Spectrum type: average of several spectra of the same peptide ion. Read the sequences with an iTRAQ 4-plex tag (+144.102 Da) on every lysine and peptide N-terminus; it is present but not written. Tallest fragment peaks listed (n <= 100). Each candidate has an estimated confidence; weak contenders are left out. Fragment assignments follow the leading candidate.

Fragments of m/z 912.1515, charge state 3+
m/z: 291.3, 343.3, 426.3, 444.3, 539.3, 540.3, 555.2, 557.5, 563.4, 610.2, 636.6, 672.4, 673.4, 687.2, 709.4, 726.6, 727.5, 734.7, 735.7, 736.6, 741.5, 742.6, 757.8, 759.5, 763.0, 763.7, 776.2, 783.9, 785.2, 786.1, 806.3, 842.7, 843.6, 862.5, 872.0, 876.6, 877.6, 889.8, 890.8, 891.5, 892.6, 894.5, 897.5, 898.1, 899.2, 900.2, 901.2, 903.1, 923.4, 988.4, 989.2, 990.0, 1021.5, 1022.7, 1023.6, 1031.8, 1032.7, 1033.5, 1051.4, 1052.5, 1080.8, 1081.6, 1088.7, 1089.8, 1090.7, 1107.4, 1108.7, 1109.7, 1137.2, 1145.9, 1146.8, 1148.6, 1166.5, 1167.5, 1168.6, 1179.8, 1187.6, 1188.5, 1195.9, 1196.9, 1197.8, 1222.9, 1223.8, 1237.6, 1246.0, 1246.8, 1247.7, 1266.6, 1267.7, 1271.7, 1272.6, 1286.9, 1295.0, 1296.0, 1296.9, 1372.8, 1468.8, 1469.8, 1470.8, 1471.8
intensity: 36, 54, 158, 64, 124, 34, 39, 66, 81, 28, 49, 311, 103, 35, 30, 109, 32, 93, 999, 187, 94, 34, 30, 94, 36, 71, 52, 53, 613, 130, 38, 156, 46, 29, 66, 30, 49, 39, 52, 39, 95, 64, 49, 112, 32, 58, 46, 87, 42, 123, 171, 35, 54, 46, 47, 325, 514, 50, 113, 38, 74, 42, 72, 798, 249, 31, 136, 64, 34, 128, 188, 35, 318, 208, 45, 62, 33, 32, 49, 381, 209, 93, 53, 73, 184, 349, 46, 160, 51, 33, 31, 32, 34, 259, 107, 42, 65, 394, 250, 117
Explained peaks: 291.3: y1 | 343.3: b2 | 426.3: b3-H2O | 444.3: b3 | 539.3: b4-H2O | 540.3: b4-H2O 13C | 557.5: b4 | 563.4: y2 | 672.4: b5 | 673.4: b5 13C | 726.6: y10-H2O^2 or y16^3 | 735.7: y10^2 | 741.5: b6-H2O | 742.6: b6-H2O 13C | 759.5: b6 | 763.7: y4 | 785.2: y11^2 | 842.7: y12^2 | 892.6: y5 | 898.1: y13-H2O^2 | 988.4: y14^2 | 1031.8: y15^2 | 1051.4: b8 | 1052.5: b8 13C | 1089.8: y16^2 | 1108.7: y7 | 1109.7: y7 13C | 1145.9: y17^2 | 1148.6: b9-H2O | 1166.5: b9 | 1167.5: b9 13C | 1196.9: y18^2 | 1222.9: b19^2 | 1246.0: y19^2 | 1271.7: y8 | 1272.6: y8 13C | 1372.8: y9 | 1469.8: y10 | 1470.8: y10 13C
Rank 1: VVTIDSYEDVPTYSEESLKK, probability 99%
Modified residues: only the fixed ones | Formula: C114[13C]9H196N25[15N]3O41 | Bonds covered: 16 of 19 | Source protein: Cysteine proteinase RD21A (RD21A, P43297) | Location: 242-261 | Species: Arabidopsis thaliana | Stretches of unproven order: Y7-E8, S14-E15, S17-L18

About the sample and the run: Species: Arabidopsis thaliana. Precursors were fragmented using CID. The fragment scans are low resolution (about ±0.5 m/z).